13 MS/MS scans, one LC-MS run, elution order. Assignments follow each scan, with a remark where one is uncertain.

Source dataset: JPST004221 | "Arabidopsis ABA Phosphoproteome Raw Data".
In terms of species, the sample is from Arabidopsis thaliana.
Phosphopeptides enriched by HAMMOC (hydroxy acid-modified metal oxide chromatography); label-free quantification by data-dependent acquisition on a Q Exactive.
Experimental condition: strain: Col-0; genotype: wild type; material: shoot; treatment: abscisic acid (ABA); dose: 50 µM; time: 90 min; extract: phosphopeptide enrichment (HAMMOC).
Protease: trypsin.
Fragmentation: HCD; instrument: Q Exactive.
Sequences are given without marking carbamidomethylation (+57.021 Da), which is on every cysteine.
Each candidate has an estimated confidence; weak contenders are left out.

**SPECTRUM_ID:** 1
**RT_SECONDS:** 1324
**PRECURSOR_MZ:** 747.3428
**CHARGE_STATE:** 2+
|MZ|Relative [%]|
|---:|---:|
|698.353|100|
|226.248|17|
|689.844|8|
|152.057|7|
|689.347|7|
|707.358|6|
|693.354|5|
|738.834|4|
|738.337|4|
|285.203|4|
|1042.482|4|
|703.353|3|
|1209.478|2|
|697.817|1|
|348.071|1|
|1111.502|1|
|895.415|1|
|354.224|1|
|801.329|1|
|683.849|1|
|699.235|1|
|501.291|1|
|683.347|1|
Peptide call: RKS(ph)FSDAVSSSSR, highly likely
Fragment ions: 285.203 is b_2, 354.224 is b_3-H3PO4, 501.291 is b_4-H3PO4, 693.354 is y_7, 698.353 is p-H3PO4++, 703.353 is b_6-H3PO4, 738.337 is p-H2O++, 738.834 is p-NH3++, 801.329 is b_6, 895.415 is y_9, 1042.482 is y_10, 1111.502 is y_11-H3PO4, 1209.478 is y_11

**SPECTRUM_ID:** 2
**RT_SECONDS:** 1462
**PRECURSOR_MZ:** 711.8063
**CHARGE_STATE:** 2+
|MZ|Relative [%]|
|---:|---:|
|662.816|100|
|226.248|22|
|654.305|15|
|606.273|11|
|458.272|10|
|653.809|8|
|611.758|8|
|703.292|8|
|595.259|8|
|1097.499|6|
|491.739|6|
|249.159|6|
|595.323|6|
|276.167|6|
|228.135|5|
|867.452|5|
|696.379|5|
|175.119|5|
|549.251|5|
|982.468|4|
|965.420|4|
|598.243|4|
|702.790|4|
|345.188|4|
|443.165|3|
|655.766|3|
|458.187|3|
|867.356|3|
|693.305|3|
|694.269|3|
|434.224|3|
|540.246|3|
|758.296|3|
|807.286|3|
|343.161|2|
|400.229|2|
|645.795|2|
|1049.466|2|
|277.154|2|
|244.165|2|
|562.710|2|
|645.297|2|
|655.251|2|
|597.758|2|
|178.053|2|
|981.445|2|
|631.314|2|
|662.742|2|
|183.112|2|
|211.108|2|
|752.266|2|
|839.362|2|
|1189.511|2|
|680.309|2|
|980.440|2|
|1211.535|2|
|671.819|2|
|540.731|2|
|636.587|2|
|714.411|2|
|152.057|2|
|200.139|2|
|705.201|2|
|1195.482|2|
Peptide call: LNDDGNTHIS(ph)TR, almost certain
Fragment ions: 175.119 is y_1, 200.139 is a_2, 211.108 is b_2-NH3, 228.135 is b_2, 276.167 is y_2, 343.161 is b_3, 345.188 is y_3-H3PO4, 434.224 is y_8-H3PO4++, 443.165 is y_3, 458.187 is b_4, 458.272 is y_4-H3PO4, 491.739 is y_9-H3PO4++, 540.731 is y_9++, 549.251 is y_10-H3PO4++, 595.323 is y_5-H3PO4, 598.243 is y_10++, 606.273 is y_11-H3PO4++, 655.251 is y_11++, 662.816 is p-H3PO4++, 693.305 is y_5, 696.379 is y_6-H3PO4, 702.790 is p-H2O++, 703.292 is p-NH3++, 839.362 is a_8, 867.356 is b_8, 867.452 is y_8-H3PO4, 965.420 is y_8, 980.440 is b_9, 981.445 is b_9 13C, 982.468 is y_9-H3PO4, 1049.466 is b_10-H3PO4, 1097.499 is y_10-H3PO4, 1195.482 is y_10, 1211.535 is y_11-H3PO4

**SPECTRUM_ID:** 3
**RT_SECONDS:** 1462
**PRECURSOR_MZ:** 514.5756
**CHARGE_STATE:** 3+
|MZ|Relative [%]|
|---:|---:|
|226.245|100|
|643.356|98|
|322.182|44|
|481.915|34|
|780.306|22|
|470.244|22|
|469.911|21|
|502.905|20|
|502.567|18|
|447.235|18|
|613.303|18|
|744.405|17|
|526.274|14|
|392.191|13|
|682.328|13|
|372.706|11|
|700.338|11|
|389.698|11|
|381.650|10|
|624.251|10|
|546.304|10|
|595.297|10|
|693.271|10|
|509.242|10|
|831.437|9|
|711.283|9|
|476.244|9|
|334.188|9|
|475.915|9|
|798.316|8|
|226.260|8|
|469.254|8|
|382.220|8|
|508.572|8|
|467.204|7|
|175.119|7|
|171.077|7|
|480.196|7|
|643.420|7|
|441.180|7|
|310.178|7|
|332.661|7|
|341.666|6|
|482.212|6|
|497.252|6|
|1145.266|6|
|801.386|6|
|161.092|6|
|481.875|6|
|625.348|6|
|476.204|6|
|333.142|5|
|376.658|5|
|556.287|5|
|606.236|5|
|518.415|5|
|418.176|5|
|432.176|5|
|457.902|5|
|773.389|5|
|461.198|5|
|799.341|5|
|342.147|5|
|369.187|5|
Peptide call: S(ph)RGVSGSSTPVHYK, highly likely or SRGVS(ph)GSSTPVHYK, less likely
Fragment ions (top candidate): 310.178 is y_2, 322.182 is y_5++, 333.142 is internal GSST, 334.188 is internal PVH, 372.706 is y_6++, 382.220 is b_4-H3PO4, 441.180 is b_9-H2O++, 447.235 is y_3, 469.254 is b_5-H3PO4, 480.196 is b_4, 481.915 is p-H3PO4+++, 497.252 is internal PVHY, 508.572 is p-H2O+++, 526.274 is b_6-H3PO4, 546.304 is y_4, 606.236 is b_6-H2O, 613.303 is b_7-H3PO4, 624.251 is b_6, 643.356 is y_5, 693.271 is b_7-H2O, 700.338 is b_8-H3PO4, 711.283 is b_7, 744.405 is y_6, 780.306 is b_8-H2O, 798.316 is b_8, 801.386 is b_9-H3PO4, 831.437 is y_7

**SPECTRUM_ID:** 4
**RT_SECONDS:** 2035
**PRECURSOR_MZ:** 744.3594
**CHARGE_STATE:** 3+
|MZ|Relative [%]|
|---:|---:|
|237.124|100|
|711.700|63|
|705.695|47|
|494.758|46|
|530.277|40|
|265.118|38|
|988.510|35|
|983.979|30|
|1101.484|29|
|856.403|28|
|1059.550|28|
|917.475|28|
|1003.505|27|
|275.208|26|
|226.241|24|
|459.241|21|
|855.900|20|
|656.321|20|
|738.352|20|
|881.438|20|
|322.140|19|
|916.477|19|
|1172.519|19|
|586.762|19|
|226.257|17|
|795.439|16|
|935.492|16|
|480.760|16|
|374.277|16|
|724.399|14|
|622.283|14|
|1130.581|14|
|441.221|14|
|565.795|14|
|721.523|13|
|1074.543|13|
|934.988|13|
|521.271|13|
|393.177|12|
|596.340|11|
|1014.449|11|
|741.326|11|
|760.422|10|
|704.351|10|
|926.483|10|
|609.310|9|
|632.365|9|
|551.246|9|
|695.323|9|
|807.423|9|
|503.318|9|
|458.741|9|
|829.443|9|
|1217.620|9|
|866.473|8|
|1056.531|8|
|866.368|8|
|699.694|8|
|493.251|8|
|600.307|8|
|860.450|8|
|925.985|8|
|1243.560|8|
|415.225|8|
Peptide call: TYGAKPIEGAAASSS(ph)QEEVKK, almost certain
Fragment ions: 237.124 is a_2, 265.118 is b_2, 275.208 is y_2, 322.140 is b_3, 374.277 is y_3, 393.177 is b_4, 415.225 is y_7-H3PO4++, 458.741 is y_8-H3PO4++, 459.241 is b_9++, 494.758 is b_10++, 503.318 is y_4, 521.271 is b_5, 530.277 is b_11++, 551.246 is y_9++, 565.795 is b_12++, 586.762 is y_10++, 600.307 is b_6-H2O, 609.310 is b_13++, 622.283 is y_11++, 632.365 is y_5, 656.321 is y_19+++, 711.700 is p-H3PO4+++, 738.352 is p-H2O+++, 760.422 is y_6, 829.443 is y_7-H3PO4, 855.900 is y_16++, 856.403 is y_16++ 13C, 860.450 is b_8, 916.477 is y_8-H3PO4, 917.475 is b_9, 934.988 is y_19-H3PO4++, 935.492 is y_19-H3PO4++ 13C, 983.979 is y_19++, 988.510 is b_10, 1003.505 is y_9-H3PO4, 1014.449 is y_8, 1059.550 is b_11, 1074.543 is y_10-H3PO4, 1101.484 is y_9, 1130.581 is b_12, 1172.519 is y_10, 1217.620 is b_13, 1243.560 is y_11

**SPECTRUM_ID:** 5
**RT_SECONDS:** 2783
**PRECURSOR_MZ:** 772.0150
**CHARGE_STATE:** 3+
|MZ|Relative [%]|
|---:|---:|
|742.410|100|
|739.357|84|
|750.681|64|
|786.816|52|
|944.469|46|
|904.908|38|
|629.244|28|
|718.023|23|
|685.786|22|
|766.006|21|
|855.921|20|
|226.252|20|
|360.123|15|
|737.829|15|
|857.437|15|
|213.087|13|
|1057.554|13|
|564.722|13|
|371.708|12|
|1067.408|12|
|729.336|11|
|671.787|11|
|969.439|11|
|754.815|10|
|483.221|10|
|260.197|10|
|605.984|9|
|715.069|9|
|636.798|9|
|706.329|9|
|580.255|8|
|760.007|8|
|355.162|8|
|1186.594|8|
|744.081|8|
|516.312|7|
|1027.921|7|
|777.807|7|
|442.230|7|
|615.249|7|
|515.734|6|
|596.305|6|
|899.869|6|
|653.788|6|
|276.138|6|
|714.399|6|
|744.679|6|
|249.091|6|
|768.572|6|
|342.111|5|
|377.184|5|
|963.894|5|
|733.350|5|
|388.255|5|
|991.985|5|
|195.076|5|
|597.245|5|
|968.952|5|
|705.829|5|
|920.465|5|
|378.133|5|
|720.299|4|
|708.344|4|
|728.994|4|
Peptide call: (ac)-STM(ox)KPS(ph)RSDEISDPEQQIK, about even or (ac)-STM(ox)KPSRS(ph)DEISDPEQQIK, about even
Fragment ions (top candidate): 213.087 is b_2-H2O, 249.091 is internal TM(ox), 260.197 is y_2, 276.138 is internal M(ox)K, 355.162 is internal PEQ, 360.123 is b_3-H2O, 371.708 is y_6++, 377.184 is internal TM(ox)K, 378.133 is b_3, 388.255 is y_3, 442.230 is b_4-CH4SO, 483.221 is internal PEQQ, 515.734 is b_9-H3PO4++, 516.312 is y_4, 564.722 is b_9++, 580.255 is b_10-H3PO4++, 596.305 is internal PEQQI, 629.244 is b_10++, 636.798 is b_11-H3PO4++, 685.786 is b_11++, 720.299 is b_12-H2O++, 728.994 is y_18+++, 737.829 is b_13-H3PO4++, 739.357 is p-H3PO4+++, 742.410 is y_6, 750.681 is p-CH4SO+++, 766.006 is p-H2O+++, 777.807 is b_13-H2O++, 786.816 is b_13++, 855.921 is y_15-H3PO4++, 857.437 is y_7, 899.869 is b_15++, 904.908 is y_15++, 944.469 is y_8, 963.894 is b_16++, 968.952 is y_16++, 1027.921 is b_17++, 1057.554 is y_9, 1186.594 is y_10

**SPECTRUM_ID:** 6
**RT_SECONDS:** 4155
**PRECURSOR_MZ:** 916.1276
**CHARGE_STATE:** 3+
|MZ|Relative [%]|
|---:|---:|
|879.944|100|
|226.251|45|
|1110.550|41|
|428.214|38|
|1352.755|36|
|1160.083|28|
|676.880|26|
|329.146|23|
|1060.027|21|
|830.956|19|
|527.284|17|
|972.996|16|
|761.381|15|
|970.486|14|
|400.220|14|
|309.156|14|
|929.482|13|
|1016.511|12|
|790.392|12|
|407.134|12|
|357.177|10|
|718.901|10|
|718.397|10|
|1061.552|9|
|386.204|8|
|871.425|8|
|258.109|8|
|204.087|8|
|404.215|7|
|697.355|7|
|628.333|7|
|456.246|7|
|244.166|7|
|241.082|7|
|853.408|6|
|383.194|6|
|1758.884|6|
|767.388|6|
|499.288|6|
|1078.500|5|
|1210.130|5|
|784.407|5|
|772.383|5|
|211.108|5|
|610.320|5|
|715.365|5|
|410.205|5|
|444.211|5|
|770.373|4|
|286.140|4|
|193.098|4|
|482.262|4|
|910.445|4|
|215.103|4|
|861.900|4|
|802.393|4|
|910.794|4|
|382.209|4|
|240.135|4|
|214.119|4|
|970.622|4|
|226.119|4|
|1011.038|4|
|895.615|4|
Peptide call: AAADVVTSSSVPQT(ph)PPAVVKPSQSQSK, highly likely
Fragment ions: 214.119 is b_3, 215.103 is internal DV, 226.119 is internal PQ, 258.109 is internal AAD, 286.140 is internal ADV, 329.146 is b_4, 357.177 is internal AADV, 400.220 is a_5, 407.134 is internal PQT(ph), 410.205 is b_5-H2O, 428.214 is b_5, 499.288 is a_6, 527.284 is b_6, 610.320 is b_7-H2O, 628.333 is b_7, 676.880 is y_13++, 697.355 is b_8-H2O, 715.365 is b_8, 718.397 is y_14-H3PO4++, 718.901 is y_14-H3PO4++ 13C, 761.381 is y_7, 767.388 is y_14++, 802.393 is b_9, 830.956 is y_16-H3PO4++, 879.944 is y_16++, 910.445 is p-NH3+++, 929.482 is y_17++, 970.486 is b_11-H2O, 972.996 is y_18++, 1011.038 is y_20-H3PO4++, 1016.511 is y_19++, 1060.027 is y_20++, 1061.552 is y_21-H3PO4++, 1110.550 is y_21++, 1160.083 is y_22++, 1352.755 is y_13, 1758.884 is y_16

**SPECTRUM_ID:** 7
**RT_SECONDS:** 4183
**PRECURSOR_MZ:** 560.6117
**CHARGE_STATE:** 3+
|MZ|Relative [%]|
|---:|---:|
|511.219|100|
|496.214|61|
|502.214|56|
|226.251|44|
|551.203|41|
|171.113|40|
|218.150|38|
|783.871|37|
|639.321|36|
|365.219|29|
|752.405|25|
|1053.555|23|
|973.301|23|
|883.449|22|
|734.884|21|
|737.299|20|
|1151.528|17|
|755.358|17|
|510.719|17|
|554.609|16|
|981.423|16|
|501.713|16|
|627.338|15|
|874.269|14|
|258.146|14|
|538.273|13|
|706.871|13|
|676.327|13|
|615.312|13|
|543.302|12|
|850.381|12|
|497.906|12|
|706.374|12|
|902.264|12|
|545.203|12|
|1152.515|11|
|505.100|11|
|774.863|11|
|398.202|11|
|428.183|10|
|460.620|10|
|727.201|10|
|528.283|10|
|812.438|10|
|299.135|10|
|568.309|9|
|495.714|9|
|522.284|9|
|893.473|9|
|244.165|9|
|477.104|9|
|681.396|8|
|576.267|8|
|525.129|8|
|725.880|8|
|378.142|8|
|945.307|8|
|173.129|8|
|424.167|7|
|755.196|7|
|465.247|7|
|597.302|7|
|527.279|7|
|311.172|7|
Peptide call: LGSATVGLMITAS(ph)HNK, almost certain
Fragment ions: 171.113 is b_2, 258.146 is b_3, 311.172 is b_4-H2O, 527.279 is y_10-H3PO4++, 538.273 is y_5-H3PO4, 554.609 is p-H2O+++, 568.309 is b_7-H2O, 576.267 is y_10++, 627.338 is y_12-H3PO4++, 639.321 is y_6-H3PO4, 676.327 is y_12++, 681.396 is b_8-H2O, 706.374 is y_14-H3PO4++, 706.871 is y_14-H3PO4++ 13C, 734.884 is y_15-H3PO4++, 737.299 is y_6, 752.405 is y_7-H3PO4, 755.358 is y_14++, 774.863 is y_15-H2O++, 783.871 is y_15++, 812.438 is b_9-H2O, 850.381 is y_7, 883.449 is y_8-H3PO4, 981.423 is y_8, 1053.555 is y_10-H3PO4, 1151.528 is y_10

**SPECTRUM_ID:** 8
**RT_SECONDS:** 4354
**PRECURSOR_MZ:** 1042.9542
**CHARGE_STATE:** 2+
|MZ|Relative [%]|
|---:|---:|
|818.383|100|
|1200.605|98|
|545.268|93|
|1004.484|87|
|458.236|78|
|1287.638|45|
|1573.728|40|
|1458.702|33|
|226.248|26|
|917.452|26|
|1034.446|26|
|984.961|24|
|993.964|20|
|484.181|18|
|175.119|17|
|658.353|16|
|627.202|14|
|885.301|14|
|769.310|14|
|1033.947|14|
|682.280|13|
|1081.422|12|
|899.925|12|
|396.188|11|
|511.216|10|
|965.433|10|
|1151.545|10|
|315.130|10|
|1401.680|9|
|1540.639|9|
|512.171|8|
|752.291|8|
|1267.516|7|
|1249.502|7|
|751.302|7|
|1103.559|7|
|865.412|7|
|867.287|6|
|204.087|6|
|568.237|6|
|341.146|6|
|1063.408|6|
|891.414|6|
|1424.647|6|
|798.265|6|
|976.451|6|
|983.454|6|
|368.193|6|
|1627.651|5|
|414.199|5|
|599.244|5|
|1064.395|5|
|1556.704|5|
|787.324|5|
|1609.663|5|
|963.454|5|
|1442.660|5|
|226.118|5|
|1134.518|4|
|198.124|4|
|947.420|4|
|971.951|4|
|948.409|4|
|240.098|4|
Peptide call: STS(ph)GVDGNSPVSVCISPGER, highly likely or S(ph)TSGVDGNSPVSVCISPGER, less likely or ST(ph)SGVDGNSPVSVCISPGER, less likely
Fragment ions (top candidate): 175.119 is y_1, 315.130 is b_4-H3PO4, 414.199 is b_5-H3PO4, 458.236 is y_4, 484.181 is a_5, 512.171 is b_5, 545.268 is y_5, 627.202 is b_6, 658.353 is y_6, 787.324 is b_9-H3PO4, 798.265 is b_8, 818.383 is y_7, 865.412 is y_17++, 867.287 is b_9-H2O, 885.301 is b_9, 899.925 is y_18-H3PO4++, 917.452 is y_8, 993.964 is p-H3PO4++, 1004.484 is y_9, 1033.947 is p-H2O++, 1034.446 is p-NH3++, 1063.408 is b_11-H2O, 1064.395 is b_11-NH3, 1081.422 is b_11, 1103.559 is y_10, 1200.605 is y_11, 1249.502 is b_13-H2O, 1267.516 is b_13, 1287.638 is y_12, 1401.680 is y_13, 1442.660 is b_15-H3PO4, 1458.702 is y_14, 1540.639 is b_15, 1556.704 is y_15-NH3, 1573.728 is y_15, 1609.663 is b_16-H2O

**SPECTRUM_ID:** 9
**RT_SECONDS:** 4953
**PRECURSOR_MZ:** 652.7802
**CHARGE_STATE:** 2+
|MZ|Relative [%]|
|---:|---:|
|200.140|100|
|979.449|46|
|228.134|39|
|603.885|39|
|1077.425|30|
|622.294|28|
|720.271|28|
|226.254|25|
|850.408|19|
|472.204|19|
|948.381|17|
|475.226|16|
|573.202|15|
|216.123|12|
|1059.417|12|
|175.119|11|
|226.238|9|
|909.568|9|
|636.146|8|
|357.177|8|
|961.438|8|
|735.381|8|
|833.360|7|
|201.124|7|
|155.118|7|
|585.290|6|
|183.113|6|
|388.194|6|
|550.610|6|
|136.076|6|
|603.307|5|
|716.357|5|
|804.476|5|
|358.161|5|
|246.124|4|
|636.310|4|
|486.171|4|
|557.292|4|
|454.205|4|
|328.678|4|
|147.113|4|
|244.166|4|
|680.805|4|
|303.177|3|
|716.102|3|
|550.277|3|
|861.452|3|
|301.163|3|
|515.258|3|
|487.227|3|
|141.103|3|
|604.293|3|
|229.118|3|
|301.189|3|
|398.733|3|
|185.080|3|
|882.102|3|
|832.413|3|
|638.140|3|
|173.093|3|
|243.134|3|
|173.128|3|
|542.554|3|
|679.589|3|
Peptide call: NIEDIFSSGS(ph)R, highly likely or NIEDIFSS(ph)GSR, less likely
Fragment ions (top candidate): 175.119 is y_1, 200.140 is a_2, 201.124 is internal DI-CO, 228.134 is b_2, 229.118 is internal DI, 243.134 is internal IE, 301.163 is y_3-H3PO4, 357.177 is b_3, 358.161 is internal IED, 388.194 is y_4-H3PO4, 472.204 is b_4, 475.226 is y_5-H3PO4, 486.171 is y_4, 557.292 is a_5, 573.202 is y_5, 585.290 is b_5, 622.294 is y_6-H3PO4, 720.271 is y_6, 735.381 is y_7-H3PO4, 833.360 is y_7, 850.408 is y_8-H3PO4, 948.381 is y_8, 979.449 is y_9-H3PO4, 1059.417 is y_9-H2O, 1077.425 is y_9

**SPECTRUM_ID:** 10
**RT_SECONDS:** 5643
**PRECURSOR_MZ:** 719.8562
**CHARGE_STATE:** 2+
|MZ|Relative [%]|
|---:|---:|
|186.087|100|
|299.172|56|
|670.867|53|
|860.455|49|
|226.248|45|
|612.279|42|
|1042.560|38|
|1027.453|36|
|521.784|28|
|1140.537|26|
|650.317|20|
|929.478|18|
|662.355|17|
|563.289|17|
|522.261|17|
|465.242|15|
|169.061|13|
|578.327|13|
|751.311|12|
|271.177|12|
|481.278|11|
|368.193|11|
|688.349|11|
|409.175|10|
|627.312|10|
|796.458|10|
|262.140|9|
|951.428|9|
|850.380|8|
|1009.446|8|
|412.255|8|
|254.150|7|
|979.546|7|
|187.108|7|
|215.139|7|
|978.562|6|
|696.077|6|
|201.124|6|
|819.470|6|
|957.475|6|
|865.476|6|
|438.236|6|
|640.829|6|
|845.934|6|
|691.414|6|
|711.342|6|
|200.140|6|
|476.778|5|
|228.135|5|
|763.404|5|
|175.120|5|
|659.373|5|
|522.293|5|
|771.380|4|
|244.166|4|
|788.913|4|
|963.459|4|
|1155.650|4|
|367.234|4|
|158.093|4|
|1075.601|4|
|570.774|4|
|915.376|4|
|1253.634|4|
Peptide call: ANILS(ph)PIQLM(ox)DK, almost certain
Fragment ions: 158.093 is a_2, 169.061 is b_2-NH3, 186.087 is b_2, 200.140 is internal NI-CO, 228.135 is internal NI, 262.140 is y_2, 271.177 is a_3, 299.172 is b_3, 409.175 is y_3, 412.255 is b_4, 465.242 is y_8-H3PO4++, 481.278 is b_5-H3PO4, 521.784 is y_9-H3PO4++, 522.261 is y_4, 570.774 is y_9++, 578.327 is b_6-H3PO4, 627.312 is y_10++, 650.317 is y_5, 670.867 is p-H3PO4++, 691.414 is b_7-H3PO4, 711.342 is p-NH3++, 763.404 is y_6, 771.380 is b_7-H2O, 796.458 is y_7-CH4SO, 819.470 is b_8-H3PO4, 860.455 is y_7, 929.478 is y_8-H3PO4, 963.459 is y_8-CH4SO, 1009.446 is y_8-H2O, 1027.453 is y_8, 1042.560 is y_9-H3PO4, 1140.537 is y_9, 1155.650 is y_10-H3PO4

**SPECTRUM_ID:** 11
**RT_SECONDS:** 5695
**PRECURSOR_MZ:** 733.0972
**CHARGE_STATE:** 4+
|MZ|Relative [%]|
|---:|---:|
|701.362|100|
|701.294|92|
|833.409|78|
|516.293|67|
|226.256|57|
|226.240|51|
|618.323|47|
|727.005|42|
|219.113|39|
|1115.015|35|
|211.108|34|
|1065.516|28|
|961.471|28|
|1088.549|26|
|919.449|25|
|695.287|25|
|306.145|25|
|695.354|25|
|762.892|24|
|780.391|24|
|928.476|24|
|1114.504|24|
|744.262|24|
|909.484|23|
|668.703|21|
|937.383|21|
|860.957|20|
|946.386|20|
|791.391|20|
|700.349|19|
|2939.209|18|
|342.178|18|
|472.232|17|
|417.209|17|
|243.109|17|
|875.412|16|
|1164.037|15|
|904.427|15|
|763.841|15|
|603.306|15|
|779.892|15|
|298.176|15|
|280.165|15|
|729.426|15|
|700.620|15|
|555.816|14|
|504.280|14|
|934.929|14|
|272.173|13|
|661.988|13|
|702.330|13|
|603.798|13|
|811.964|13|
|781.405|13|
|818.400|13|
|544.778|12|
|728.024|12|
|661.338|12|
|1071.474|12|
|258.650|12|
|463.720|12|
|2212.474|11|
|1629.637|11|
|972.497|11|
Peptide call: AFSPSIVSGSQWRPGS(ph)PFQSQNETVR, highly likely
Fragment ions: 219.113 is b_2, 280.165 is internal PSI-H2O, 298.176 is internal PSI, 306.145 is b_3, 417.209 is y_7++, 472.232 is y_8-H2O++, 504.280 is y_4, 618.323 is y_5, 763.841 is y_13++, 833.409 is y_7, 875.412 is y_23+++, 904.427 is y_24+++, 934.929 is y_15++, 961.471 is y_8, 1065.516 is y_19-H3PO4++, 1114.504 is y_19++, 1115.015 is y_19++ 13C, 1164.037 is y_20++
Probably mixed in: NAGVPTVPGSDGLLQSTEEAVR, 3+, precursor 733.04. Ions: 243.109 is b_3, 342.178 is b_4, 791.391 is y_7, 919.449 is y_8

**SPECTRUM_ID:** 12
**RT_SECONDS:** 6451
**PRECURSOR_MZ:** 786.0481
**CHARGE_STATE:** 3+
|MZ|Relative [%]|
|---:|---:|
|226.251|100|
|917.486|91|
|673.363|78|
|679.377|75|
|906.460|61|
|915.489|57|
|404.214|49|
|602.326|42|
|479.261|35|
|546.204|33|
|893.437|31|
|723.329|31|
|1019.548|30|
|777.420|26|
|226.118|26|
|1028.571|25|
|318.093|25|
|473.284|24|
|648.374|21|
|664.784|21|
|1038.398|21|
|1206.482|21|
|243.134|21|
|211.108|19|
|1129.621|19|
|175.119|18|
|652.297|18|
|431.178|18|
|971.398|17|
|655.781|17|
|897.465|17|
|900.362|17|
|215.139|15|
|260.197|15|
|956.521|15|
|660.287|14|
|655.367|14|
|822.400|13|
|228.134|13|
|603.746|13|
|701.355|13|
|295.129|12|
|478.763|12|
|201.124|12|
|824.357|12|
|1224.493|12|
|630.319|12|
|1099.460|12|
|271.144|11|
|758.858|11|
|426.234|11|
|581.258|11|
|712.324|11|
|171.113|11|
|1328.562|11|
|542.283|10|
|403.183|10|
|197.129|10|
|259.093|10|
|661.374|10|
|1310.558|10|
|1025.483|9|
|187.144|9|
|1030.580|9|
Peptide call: LTEEM(ox)DSTDVSLLEEAM(ox)GIIK, highly likely
Fragment ions: 187.144 is y_3++, 197.129 is b_2-H2O, 215.139 is b_2, 260.197 is y_2, 648.374 is y_6, 777.420 is y_7, 906.460 is y_8, 1019.548 is y_9, 1038.398 is b_9, 1206.482 is b_11-H2O, 1224.493 is b_11

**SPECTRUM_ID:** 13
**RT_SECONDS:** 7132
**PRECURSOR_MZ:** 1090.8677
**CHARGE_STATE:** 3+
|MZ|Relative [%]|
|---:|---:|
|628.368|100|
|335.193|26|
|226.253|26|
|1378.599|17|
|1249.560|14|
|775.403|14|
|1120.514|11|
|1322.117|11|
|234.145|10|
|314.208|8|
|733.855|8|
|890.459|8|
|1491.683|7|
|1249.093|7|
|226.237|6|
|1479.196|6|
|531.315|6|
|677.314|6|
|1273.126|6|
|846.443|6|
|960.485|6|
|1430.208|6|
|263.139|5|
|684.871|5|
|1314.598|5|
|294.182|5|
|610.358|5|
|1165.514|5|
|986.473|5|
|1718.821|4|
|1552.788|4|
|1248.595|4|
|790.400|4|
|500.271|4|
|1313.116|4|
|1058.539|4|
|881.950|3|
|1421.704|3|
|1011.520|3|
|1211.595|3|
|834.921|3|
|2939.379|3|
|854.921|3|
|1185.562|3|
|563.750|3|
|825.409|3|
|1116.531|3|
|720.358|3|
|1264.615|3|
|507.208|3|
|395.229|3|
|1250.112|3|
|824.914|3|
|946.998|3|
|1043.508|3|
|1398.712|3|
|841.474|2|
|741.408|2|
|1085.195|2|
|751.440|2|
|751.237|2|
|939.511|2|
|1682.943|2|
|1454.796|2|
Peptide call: SILPSLS(ph)APEHNLLNLLEECNAM(ox)PPVTSK, more likely than not or SILPS(ph)LSAPEHNLLNLLEECNAM(ox)PPVTSK, less likely
Fragment ions (top candidate): 234.145 is y_2, 294.182 is internal PPV, 314.208 is b_3, 335.193 is y_3, 395.229 is internal PPVT, 531.315 is y_5, 610.358 is y_6-H2O, 628.368 is y_6, 720.358 is b_13++, 751.440 is b_8-H3PO4, 775.403 is y_7, 824.914 is b_15-H2O++, 825.409 is b_15-NH3++, 841.474 is b_16-H3PO4++, 846.443 is y_8, 881.950 is b_16-NH3++, 890.459 is b_16++, 946.998 is b_17++, 960.485 is y_9, 986.473 is y_26+++, 1011.520 is b_18++, 1085.195 is p-NH3+++, 1120.514 is y_10, 1185.562 is y_11-CH4SO, 1211.595 is y_21++, 1248.595 is b_22++, 1249.093 is b_22++ 13C, 1249.560 is y_11, 1273.126 is b_23-H3PO4++, 1313.116 is b_23-H2O++, 1314.598 is y_12-CH4SO, 1322.117 is b_23++, 1378.599 is y_12, 1430.208 is y_26-H3PO4++, 1454.796 is b_14-H3PO4, 1479.196 is y_26++, 1491.683 is y_13, 1552.788 is b_14, 1718.821 is y_15, 2939.379 is y_26-H2O